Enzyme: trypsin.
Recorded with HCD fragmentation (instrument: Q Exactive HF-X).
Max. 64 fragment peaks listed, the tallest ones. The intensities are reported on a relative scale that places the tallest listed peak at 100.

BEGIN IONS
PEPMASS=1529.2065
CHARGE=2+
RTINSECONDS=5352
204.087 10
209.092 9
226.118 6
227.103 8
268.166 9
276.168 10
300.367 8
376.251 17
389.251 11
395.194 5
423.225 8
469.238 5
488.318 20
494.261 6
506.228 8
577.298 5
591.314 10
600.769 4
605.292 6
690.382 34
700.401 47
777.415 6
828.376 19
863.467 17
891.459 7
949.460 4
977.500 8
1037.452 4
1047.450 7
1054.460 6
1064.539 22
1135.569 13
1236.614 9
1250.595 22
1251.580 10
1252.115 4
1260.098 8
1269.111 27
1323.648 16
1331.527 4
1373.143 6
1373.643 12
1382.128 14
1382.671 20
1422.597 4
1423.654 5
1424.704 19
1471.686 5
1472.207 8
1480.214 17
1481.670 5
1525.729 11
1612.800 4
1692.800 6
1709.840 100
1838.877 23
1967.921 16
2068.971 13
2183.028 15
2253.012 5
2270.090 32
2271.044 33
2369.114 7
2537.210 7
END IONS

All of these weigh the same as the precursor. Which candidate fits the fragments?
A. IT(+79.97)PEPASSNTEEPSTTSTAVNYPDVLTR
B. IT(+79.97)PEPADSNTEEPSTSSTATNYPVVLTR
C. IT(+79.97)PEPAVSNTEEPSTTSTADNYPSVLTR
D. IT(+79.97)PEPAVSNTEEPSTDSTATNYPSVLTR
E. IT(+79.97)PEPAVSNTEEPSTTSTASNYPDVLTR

IT(+79.97)PEPAVSNTEEPSTTSTASNYPDVLTR, choice E.

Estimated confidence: high
Peaks accounted for: 1709.840 (y16), 700.401 (y6), 690.382 (b7-H3PO4), 1269.111 (y24(2+)), 1838.877 (y17), 1064.539 (y9), 1250.595 (b12-H3PO4), 488.318 (y4), 1424.704 (y13), 863.467 (y7), 1480.214 (parent-H3PO4(2+)), 1323.648 (y12), 1967.921 (y18), 2183.028 (y20), 1382.128 (y26(2+)), 2068.971 (y19), 1135.569 (y10), 1373.643 (y26-NH3(2+)), 389.251 (y3), 1525.729 (y14), 591.314 (b6-H3PO4), 276.168 (y2), 209.092 (int PE-H2O), 268.166 (int PAV), 1236.614 (y11), 1260.098 (y24-H2O(2+)), 423.225 (b4-H3PO4), 227.103 (int PE), 977.500 (y8), 2369.114 (y22), 2537.210 (y24), 891.459 (b9-H3PO4), 494.261 (int PEPAV), 1692.800 (y16-NH3), 777.415 (b8-H3PO4), 1373.143 (y26-H2O(2+)), 1423.654 (y27-H3PO4(2+)), 2253.012 (y21-NH3), 469.238 (int PAVSN), 395.194 (int PEPA), 1612.800 (y15), 1331.527 (b12-NH3)